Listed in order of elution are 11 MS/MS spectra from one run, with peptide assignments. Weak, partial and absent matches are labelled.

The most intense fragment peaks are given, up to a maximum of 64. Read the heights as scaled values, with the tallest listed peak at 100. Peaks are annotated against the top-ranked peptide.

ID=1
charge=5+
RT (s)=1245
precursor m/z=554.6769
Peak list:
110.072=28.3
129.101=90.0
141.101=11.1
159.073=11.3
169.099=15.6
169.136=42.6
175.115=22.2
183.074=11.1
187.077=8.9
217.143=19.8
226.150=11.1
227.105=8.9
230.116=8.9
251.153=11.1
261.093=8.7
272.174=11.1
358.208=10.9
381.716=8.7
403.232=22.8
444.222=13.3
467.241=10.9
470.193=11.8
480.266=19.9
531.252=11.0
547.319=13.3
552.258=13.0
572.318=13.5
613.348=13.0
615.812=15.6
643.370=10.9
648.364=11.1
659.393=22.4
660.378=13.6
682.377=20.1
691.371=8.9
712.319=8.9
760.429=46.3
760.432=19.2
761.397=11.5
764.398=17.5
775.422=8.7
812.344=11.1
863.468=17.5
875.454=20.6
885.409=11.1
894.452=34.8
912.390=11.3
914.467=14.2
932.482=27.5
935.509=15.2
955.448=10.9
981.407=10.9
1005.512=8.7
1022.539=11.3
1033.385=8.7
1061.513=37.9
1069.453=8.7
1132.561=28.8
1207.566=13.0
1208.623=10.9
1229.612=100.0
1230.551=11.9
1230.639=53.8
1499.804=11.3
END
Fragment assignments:
* 403.23 = y3 +VER
* 659.39 = y6 +GAK
* 760.43 = y7 +T
* 875.45 = y8 +D
* 932.48 = y9 +G
* 1061.51 = y10 +E
* 1132.56 = y11 +A
* 1229.61 = y12 +P
* 1499.80 = y15 +AAK
* 914.47 = y9-H2O
* 230.12 = SAA internal
* 358.21 = TGAK internal
* 110.07 = imm H
Likeliest peptide: LMELHGEGGTSSAAAKPAEGDTGAKVER (90%)
Modifications: none; Calculated mass: 2768.3399 Da; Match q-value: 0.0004; Neutral mass: 2768.348 Da; Order not shown by the fragments: L1-A13, A14-K16, G23-K25, V26-R28

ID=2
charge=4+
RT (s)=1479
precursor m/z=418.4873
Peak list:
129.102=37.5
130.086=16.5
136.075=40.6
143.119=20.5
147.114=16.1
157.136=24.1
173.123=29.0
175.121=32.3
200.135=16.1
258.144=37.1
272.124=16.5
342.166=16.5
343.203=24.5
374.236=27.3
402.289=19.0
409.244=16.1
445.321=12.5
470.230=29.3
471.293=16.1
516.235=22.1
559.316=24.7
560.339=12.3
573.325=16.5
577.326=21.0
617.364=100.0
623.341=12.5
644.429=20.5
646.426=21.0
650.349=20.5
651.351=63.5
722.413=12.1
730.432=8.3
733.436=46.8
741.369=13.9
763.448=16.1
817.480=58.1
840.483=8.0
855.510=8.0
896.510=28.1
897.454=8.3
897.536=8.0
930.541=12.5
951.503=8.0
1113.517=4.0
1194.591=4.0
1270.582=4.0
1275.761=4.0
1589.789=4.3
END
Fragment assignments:
* 147.11 = y1 +K
* 445.32 = y4 +VAK
* 560.34 = y5 +D
* 617.36 = y6 +G
* 730.43 = y7 +I
* 817.48 = y8 +S
* 409.24 = y8^2
* 741.37 = b7
* 129.10 = y1-H2O
* 130.09 = y1-NH3
* 258.14 = GLS internal
* 272.12 = GDV internal
Likeliest peptide: VKEETPGLSIGDVAKK (90%)
Modifications: none; Calculated mass: 1669.9251 Da; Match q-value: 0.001; Neutral mass: 1669.920 Da; Order not shown by the fragments: V1-G7, V13-K15

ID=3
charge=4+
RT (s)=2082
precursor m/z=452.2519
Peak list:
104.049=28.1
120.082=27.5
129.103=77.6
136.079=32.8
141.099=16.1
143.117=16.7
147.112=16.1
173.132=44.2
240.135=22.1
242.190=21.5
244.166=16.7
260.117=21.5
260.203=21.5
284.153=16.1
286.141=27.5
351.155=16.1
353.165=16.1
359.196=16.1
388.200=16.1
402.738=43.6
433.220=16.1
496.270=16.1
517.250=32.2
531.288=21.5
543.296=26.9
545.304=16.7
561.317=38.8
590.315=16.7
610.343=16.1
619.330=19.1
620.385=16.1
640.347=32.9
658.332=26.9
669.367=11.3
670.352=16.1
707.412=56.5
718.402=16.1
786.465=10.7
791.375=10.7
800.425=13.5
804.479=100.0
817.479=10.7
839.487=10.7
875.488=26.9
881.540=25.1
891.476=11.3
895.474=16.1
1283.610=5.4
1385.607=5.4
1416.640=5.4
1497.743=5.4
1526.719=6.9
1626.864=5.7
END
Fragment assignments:
* 147.11 = y1 +K
* 620.39 = y5
* 707.41 = y6 +S
* 804.48 = y7 +P
* 402.74 = y7^2
* 875.49 = y8 +A
* 388.20 = b3 +MQK
* 517.25 = b4 +E
* 129.10 = y1-H2O
* 786.47 = y7-H2O
* 286.14 = PST internal
Likeliest peptide: MQKEITSLAPSTMKIK (90%)
Modifications: none; Calculated mass: 1804.9791 Da; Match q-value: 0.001; Neutral mass: 1804.978 Da; Order not shown by the fragments: M1-K3, I5-L8, T12-I15

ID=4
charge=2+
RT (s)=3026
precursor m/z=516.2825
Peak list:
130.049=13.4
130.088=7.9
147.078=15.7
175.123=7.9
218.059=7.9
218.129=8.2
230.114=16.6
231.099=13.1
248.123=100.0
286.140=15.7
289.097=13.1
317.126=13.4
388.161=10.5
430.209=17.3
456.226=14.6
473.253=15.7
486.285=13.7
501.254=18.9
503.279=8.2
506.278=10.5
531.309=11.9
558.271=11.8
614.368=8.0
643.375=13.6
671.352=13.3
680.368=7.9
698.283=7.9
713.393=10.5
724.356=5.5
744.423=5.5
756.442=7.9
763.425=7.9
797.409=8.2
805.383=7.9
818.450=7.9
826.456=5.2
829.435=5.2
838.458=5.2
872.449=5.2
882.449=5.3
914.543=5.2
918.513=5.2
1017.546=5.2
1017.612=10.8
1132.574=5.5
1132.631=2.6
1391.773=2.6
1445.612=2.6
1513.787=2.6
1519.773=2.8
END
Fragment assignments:
* 147.08 = y1 +Q
* 248.12 = y2 +T
* 531.31 = y5 +IGI
* 501.25 = b5
* 671.35 = b7 +IG
* 130.05 = y1-NH3
* 230.11 = y2-H2O
* 231.10 = y2-NH3
* 829.44 = y8-H2O
* 473.25 = a5
* 289.10 = AC[Carbamidomethyl]G internal
* 317.13 = C[Carbamidomethyl]GV internal
* 388.16 = AC[Carbamidomethyl]GV internal
* 430.21 = C[Carbamidomethyl]GVI internal
Likeliest peptide: LAC[Carbamidomethyl]GVIGITQ (90%)
Modifications: carbamidomethylation on C3; Calculated mass: 1030.5481 Da; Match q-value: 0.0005; Neutral mass: 1030.550 Da; Order not shown by the fragments: L1-V5, I6-G7

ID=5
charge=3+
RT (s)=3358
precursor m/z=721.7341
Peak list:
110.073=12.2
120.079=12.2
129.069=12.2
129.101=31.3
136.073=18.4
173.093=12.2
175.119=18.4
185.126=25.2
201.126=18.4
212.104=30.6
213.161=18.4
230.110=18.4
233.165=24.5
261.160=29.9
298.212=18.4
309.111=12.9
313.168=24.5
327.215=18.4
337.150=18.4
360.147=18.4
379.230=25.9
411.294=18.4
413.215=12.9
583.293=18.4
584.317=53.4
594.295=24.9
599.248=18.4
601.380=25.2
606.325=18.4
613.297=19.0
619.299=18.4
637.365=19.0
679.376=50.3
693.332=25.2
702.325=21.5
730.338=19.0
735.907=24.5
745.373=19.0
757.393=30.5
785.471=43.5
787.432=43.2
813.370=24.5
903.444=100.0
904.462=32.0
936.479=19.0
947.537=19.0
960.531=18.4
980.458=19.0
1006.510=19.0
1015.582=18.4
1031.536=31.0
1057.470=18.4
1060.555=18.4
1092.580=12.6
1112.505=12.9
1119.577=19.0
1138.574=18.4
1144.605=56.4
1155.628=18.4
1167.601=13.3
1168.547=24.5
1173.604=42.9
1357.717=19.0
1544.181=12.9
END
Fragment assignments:
* 175.12 = y1 +R
* 601.38 = y5
* 787.43 = y7 +AD
* 679.38 = y13^2
* 785.47 = y15^2 +VI
* 947.54 = y18^2 +PNI
* 594.30 = b6
* 1155.63 = y11-H2O
* 1060.56 = b11-NH3
Likeliest peptide: [Gln->pyro-Glu]-QASPNIVIALSGNKADLANKR (90%)
Modifications: cyclisation to pyroglutamate on the N-terminus; Calculated mass: 2162.1808 Da; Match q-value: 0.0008; Neutral mass: 2162.180 Da; Order not shown by the fragments: Q1-S3, P4-I6, V7-I8, A9-K14, A15-D16, L17-K20

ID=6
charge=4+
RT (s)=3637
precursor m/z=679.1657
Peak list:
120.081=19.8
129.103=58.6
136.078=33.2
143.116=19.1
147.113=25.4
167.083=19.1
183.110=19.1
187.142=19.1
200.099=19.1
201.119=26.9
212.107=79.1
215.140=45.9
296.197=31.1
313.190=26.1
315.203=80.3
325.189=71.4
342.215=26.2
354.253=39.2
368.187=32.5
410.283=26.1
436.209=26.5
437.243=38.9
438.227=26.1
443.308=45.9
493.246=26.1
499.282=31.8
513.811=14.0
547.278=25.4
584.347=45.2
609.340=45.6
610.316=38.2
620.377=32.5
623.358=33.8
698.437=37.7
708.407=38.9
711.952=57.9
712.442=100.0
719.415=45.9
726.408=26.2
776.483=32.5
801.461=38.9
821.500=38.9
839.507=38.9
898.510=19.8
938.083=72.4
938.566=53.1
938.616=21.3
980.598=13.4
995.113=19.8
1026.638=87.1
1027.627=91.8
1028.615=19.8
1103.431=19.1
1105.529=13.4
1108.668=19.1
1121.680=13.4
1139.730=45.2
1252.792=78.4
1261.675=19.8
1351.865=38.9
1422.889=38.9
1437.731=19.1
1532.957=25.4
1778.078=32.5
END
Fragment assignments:
* 147.11 = y1 +K
* 315.20 = y3 +PA
* 1026.64 = y9
* 513.81 = y9^2
* 1139.73 = y10 +L
* 1252.79 = y11 +L
* 1351.87 = y12 +V
* 1422.89 = y13 +A
* 711.95 = y13^2
* 1778.08 = y16 +NIQ
* 938.08 = y17^2 +P
* 726.41 = b8
* 839.51 = b9 +L
* 129.10 = y1-H2O
* 1532.96 = y14-H2O
* 183.11 = b2-H2O
* 296.20 = b3-H2O
* 609.34 = b7-H2O
* 610.32 = b7-NH3
* 708.41 = b8-H2O
* 821.50 = b9-H2O
* 325.19 = LPN internal
Likeliest peptide: VTIAQGGVLPNIQAVLLPKKTEKPAK (90%)
Modifications: none; Calculated mass: 2712.6266 Da; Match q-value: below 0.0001; Neutral mass: 2712.634 Da; Order not shown by the fragments: V1-V8, N11-Q13, P18-K23, P24-A25

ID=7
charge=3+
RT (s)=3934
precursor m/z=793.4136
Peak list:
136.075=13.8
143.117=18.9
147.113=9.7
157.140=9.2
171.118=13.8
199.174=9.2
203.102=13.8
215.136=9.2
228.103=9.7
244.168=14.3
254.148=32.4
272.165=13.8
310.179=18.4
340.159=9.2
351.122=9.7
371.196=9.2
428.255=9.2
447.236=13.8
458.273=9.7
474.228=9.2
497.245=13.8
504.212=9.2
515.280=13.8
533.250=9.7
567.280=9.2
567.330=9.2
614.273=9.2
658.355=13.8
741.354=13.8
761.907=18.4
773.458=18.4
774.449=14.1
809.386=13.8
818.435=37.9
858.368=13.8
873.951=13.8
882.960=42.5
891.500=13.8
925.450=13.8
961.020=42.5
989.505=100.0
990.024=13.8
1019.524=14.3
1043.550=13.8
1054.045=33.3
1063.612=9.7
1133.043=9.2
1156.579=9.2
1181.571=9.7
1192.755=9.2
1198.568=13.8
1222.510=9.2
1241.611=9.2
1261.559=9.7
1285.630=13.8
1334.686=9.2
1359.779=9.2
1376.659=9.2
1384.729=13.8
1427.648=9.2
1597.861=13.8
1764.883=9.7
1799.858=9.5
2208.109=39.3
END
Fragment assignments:
* 147.11 = y1 +K
* 310.18 = y2 +Y
* 1063.61 = y9
* 761.91 = y13^2
* 818.44 = y14^2 +L
* 1764.88 = y15 +E
* 882.96 = y15^2
* 961.02 = y17^2 +GV
* 989.51 = y18^2 +G
* 1054.05 = y19^2 +E
* 2208.11 = y20 +T
* 272.17 = b3 +AVT
* 873.95 = y15-H2O^2
* 254.15 = b3-H2O
* 497.25 = b6-H2O
* 925.45 = b10-H2O
* 143.12 = a2
* 244.17 = a3
* 136.08 = imm Y
Likeliest peptide: AVTEGGVELSNEERNLLSVAYK (90%)
Modifications: none; Calculated mass: 2377.2125 Da; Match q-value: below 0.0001; Neutral mass: 2377.219 Da; Order not shown by the fragments: A1-V2, G6-V7, S10-E13, R14-A20

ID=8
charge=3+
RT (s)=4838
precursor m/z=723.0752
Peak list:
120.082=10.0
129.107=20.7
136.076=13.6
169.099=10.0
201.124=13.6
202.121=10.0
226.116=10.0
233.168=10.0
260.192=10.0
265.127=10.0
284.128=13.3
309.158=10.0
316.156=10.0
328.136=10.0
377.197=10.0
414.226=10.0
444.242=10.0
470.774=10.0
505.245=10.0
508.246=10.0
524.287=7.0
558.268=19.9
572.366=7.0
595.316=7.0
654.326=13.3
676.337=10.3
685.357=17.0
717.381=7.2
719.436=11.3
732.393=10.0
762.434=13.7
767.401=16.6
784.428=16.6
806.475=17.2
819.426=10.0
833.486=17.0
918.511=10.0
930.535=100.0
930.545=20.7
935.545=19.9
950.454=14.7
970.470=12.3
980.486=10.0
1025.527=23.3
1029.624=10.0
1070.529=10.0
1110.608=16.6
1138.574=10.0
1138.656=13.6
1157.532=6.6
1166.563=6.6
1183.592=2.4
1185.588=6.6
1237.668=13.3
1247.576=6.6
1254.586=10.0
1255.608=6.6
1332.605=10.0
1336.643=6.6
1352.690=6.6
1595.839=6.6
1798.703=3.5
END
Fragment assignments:
* 260.19 = y2 +LK
* 833.49 = y7
* 930.55 = y8 +P
* 1029.62 = y9 +V
* 1025.53 = b10
* 1237.67 = b12 +LV
* 120.08 = imm F
Likeliest peptide: AVGPEITKNDLVPAFQNLLK (90%)
Modifications: none; Calculated mass: 2166.2049 Da; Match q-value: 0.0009; Neutral mass: 2166.204 Da; Order not shown by the fragments: A1-D10, A14-L18, L19-K20

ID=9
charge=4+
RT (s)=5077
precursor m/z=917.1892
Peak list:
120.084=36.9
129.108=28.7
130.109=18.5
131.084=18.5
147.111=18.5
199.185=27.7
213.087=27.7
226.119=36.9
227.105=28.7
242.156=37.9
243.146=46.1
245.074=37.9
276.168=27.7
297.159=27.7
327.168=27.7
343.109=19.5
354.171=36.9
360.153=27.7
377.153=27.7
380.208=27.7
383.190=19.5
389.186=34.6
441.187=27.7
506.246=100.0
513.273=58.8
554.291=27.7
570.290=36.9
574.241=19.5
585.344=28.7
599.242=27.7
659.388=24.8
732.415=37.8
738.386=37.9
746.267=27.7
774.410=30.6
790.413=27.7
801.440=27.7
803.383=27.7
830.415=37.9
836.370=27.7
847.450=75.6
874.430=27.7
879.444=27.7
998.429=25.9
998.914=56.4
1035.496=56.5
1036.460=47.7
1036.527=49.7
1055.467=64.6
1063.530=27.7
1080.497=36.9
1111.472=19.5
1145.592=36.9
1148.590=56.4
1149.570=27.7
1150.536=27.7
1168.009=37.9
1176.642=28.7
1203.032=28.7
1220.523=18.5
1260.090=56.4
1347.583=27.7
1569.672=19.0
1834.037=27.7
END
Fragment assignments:
* 147.11 = y1 +K
* 506.25 = y4 +C[Carbamidomethyl]QA
* 732.42 = y6 +IL
* 847.45 = y7 +D
* 1035.50 = y9 +GM
* 1148.59 = y10 +L
* 1569.67 = b14
* 998.43 = b17^2 +HEC[Carbamidomethyl]
* 1203.03 = b21^2
* 830.42 = y7-NH3
* 297.16 = PQA internal
* 120.08 = imm F
Likeliest peptide: AIVDC[Carbamidomethyl]GFEHPSEVQHEC[Carbamidomethyl]IPQAILGMDILC[Carbamidomethyl]QAK (90%)
Modifications: carbamidomethylation on C5, carbamidomethylation on C17 and carbamidomethylation on C29; Calculated mass: 3664.7146 Da; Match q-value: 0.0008; Neutral mass: 3664.728 Da; Order not shown by the fragments: A1-Q14, H15-C17, I18-A21, G24-M25, C29-A31

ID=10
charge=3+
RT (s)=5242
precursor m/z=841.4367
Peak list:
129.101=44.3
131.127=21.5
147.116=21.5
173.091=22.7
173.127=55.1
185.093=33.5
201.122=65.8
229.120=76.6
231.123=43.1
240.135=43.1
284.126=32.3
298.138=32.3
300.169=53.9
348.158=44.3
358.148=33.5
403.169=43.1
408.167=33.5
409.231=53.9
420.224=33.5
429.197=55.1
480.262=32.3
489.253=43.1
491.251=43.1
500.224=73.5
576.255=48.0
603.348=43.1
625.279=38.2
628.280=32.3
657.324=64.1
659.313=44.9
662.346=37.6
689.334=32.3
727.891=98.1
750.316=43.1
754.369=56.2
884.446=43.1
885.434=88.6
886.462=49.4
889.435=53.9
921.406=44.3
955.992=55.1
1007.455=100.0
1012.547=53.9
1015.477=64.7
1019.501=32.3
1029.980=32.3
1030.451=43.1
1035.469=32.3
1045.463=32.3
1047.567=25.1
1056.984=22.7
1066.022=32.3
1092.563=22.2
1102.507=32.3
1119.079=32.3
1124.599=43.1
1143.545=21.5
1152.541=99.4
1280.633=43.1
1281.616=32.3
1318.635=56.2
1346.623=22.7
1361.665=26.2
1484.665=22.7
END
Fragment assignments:
* 420.22 = y3 +LC[Carbamidomethyl]K
* 603.35 = y10^2
* 1047.57 = y19^2
* 229.12 = b2 +DL
* 429.20 = b4 +EA
* 659.31 = b13^2
* 201.12 = a2
Likeliest peptide: DLEAAIKSETSGDFRNALLALC[Carbamidomethyl]K (60%)
Neutral mass: 2521.288 Da

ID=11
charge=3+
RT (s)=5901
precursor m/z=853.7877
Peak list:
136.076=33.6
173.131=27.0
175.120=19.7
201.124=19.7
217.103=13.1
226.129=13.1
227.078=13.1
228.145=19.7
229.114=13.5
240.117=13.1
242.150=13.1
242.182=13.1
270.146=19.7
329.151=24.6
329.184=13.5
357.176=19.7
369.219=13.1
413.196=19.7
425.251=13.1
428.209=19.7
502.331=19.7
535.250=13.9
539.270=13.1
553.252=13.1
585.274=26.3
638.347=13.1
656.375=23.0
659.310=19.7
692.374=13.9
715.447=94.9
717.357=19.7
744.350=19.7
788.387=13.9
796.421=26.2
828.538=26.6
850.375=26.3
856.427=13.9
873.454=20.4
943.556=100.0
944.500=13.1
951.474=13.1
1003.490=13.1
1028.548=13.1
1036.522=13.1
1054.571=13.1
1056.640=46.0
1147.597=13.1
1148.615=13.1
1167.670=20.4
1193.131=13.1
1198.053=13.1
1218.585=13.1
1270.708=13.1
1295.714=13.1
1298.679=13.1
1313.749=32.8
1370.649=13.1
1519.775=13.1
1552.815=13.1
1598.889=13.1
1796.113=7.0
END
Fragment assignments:
* 175.12 = y1 +R
* 502.33 = y4 +TLL
* 715.45 = y7 +GGV
* 828.54 = y8 +I
* 943.56 = y9 +D
* 1056.64 = y10 +I
* 1313.75 = y12 +EQ
* 1598.89 = y15 +DAV
* 201.12 = b2 +TV
* 1167.67 = y11-NH3
* 1295.71 = y12-H2O
* 428.21 = b5-H2O
* 173.13 = a2
* 357.18 = VEQ internal
Likeliest peptide: TVASSSVTVEDAVEQIDIGGVTLLR (90%)
Modifications: none; Calculated mass: 2558.3439 Da; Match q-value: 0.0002; Neutral mass: 2558.341 Da; Order not shown by the fragments: T1-V2, A3-E10, D11-V13, E14-Q15, G19-V21, T22-L24

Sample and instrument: The sample was prepared from Cyprinus carpio. Conditions of this sample: material: skin mucus; treatment: non-exposed control; group: non-exposed control. The protease used was trypsin. Analysis was carried out on TripleTOF 5600.